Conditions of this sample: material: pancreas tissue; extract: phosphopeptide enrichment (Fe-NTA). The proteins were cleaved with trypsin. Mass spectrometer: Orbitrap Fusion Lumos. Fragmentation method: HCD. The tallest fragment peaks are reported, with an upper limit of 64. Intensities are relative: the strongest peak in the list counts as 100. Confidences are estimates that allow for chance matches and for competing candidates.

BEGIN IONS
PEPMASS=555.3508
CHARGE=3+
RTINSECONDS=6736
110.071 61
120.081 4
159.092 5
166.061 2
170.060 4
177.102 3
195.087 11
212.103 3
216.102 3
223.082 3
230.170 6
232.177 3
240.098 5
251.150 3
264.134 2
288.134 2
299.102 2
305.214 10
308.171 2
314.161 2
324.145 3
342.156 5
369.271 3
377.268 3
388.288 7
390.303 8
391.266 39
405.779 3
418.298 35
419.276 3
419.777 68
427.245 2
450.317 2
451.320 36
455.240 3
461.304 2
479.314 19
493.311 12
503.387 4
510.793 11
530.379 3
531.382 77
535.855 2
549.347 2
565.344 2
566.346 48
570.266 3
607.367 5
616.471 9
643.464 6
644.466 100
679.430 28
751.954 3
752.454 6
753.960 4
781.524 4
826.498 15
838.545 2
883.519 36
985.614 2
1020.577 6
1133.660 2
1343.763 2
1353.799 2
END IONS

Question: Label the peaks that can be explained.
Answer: [(451.320, "y1"), (566.346, "y2"), (679.430, "y3"), (826.498, "y4"), (883.519, "y5"), (1020.577, "y6"), (510.793, "y6^2+"), (1133.660, "y7"), (418.298, "b1"), (531.382, "b2"), (644.466, "b3"), (781.524, "b4"), (391.266, "b4^2+"), (838.545, "b5"), (419.777, "b5^2+"), (985.614, "b6"), (493.311, "b6^2+"), (607.367, "b8^2+"), (390.303, "a1"), (503.387, "a2"), (616.471, "a3"), (549.347, "p-18^3+"), (195.087, "int. HG"), (251.150, "int. IH"), (308.171, "int. IHG"), (342.156, "int. HGF"), (455.240, "int. IHGF"), (110.071, "immonium H"), (120.081, "immonium F"), (305.214, "whole tag")]

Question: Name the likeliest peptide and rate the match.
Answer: [TMTpro]-IIIHGFIDK[TMTpro] (99%)

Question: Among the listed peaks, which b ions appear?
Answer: b1, b2, b3, b4, b5, b6 and b8.